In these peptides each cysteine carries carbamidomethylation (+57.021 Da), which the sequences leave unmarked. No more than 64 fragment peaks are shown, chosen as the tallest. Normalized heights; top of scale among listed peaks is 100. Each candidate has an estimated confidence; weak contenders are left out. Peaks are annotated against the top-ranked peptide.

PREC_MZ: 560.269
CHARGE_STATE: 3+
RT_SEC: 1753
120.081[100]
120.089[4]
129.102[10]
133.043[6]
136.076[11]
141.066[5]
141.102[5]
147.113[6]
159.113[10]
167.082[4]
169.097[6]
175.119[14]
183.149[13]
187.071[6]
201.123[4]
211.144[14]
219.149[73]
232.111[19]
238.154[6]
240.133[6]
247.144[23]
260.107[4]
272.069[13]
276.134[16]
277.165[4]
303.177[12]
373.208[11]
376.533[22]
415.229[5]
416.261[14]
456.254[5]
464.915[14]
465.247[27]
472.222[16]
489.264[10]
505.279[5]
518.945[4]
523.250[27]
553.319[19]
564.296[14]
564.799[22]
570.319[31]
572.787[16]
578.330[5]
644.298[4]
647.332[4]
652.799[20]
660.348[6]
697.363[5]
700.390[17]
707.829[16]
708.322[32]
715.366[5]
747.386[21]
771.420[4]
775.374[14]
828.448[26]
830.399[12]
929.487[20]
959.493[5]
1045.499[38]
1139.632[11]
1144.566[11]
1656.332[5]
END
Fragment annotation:
| m/z | ion |
|---|---|
| 175.119 | y1 |
| 303.177 | y2 |
| 416.261 | y3 |
| 553.319 | y4 |
| 277.165 | y4++ |
| 700.390 | y5 |
| 771.420 | y6 |
| 828.448 | y7 |
| 1045.499 | y9 |
| 523.250 | y9++ |
| 1144.566 | y10 |
| 572.787 | y10++ |
| 652.799 | y11++ |
| 247.144 | b2 |
| 708.322 | y12-NH3++ |
| 219.149 | a2 |
| 232.111 | internal CV-CO |
| 260.107 | internal CV |
| 276.134 | internal FQ |
| 120.081 | imm F |
| 133.043 | imm C(cam) |
Sequence: VFQCVGCGAFHLQR
P(correct): 99%
Calculated mass: 1677.7868 Da
Explained intensity: 53%
Bonds covered: 11 of 13
Source protein: tRNA (guanine(26)-N(2))-dimethyltransferase (TRMT1, Q9NXH9)

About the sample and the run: This one is from Homo sapiens. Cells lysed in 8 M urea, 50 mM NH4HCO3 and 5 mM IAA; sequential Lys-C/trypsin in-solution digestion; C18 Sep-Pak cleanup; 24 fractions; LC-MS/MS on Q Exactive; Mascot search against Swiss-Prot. Experimental condition: run type: fraction series; strain: Hep3B; material: cells; health: hepatocellular carcinoma; method: Q Exactive, data-dependent LC-MS/MS; fraction: fraction 17. Spectra were acquired by HCD fragmentation.